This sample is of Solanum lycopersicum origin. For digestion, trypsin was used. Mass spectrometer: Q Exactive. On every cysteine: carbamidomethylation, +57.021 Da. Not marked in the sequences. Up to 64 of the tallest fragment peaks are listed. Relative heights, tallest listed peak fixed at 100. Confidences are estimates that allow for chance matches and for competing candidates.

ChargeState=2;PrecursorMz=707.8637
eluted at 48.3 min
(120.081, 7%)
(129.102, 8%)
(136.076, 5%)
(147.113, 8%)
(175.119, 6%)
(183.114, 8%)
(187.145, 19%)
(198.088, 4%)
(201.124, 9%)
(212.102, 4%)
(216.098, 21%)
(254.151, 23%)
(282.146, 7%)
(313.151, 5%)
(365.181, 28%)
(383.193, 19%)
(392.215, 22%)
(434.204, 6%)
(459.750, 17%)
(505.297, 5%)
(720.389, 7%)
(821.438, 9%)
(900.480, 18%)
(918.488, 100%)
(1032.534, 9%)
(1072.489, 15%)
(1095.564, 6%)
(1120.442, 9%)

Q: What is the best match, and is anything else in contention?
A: (-17.03)-QAVTNPTNTLSGTK - 99%

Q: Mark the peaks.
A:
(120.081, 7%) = ?
(129.102, 8%) = y1-H2O
(136.076, 5%) = ?
(147.113, 8%) = y1
(175.119, 6%) = ?
(183.114, 8%) = int(VT-H2O)
(187.145, 19%) = ?
(198.088, 4%) = int(TN-H2O)
(201.124, 9%) = int(VT)
(212.102, 4%) = int(NP)
(216.098, 21%) = int(TN)
(254.151, 23%) = a3
(282.146, 7%) = b3
(313.151, 5%) = int(TNP)
(365.181, 28%) = b4-H2O
(383.193, 19%) = b4
(392.215, 22%) = y4
(434.204, 6%) = ?
(459.750, 17%) = y9 2+
(505.297, 5%) = y5
(720.389, 7%) = y7
(821.438, 9%) = y8
(900.480, 18%) = y9-H2O
(918.488, 100%) = y9
(1032.534, 9%) = y10
(1072.489, 15%) = ?
(1095.564, 6%) = ?
(1120.442, 9%) = ?

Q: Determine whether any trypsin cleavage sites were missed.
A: None present.

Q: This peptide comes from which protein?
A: Heat shock 70 kDa protein, mitochondrial (LOC101267273, A0A3Q7ERM5), residues 112 to 125.

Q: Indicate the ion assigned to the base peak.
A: The peak at m/z 918.488 is the ion y9, which here means the last 9 residues (PTNTLSGTK), charge 1+.